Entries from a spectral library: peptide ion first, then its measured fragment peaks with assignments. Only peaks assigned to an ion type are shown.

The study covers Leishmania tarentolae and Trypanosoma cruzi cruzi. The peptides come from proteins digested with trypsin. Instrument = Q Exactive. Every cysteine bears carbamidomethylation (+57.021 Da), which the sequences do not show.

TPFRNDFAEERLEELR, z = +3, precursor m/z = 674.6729
175.119 [37.1] = y1
288.202 [100.0] = y2
408.240 [17.2] = y6^2
472.761 [73.5] = y7^2
546.287 [9.4] = y4
646.333 [40.5] = y10^2
646.836 [50.6] = y10^2+i
659.374 [13.0] = y5
668.672 [7.9] = p-H2O^3
669.001 [40.1] = p-NH3^3
731.347 [31.0] = b6
760.872 [9.6] = y12^2
761.369 [14.8] = y12^2+i
803.382 [12.5] = b13^2
803.890 [14.3] = b13^2+i
867.904 [40.7] = b14^2
878.405 [7.5] = b7
903.942 [8.2] = y14-NH3^2
904.447 [14.7] = y14-NH3^2+i
924.449 [9.0] = b15^2
924.949 [13.8] = b15^2+i
1078.498 [21.3] = b9
Confidence: 99%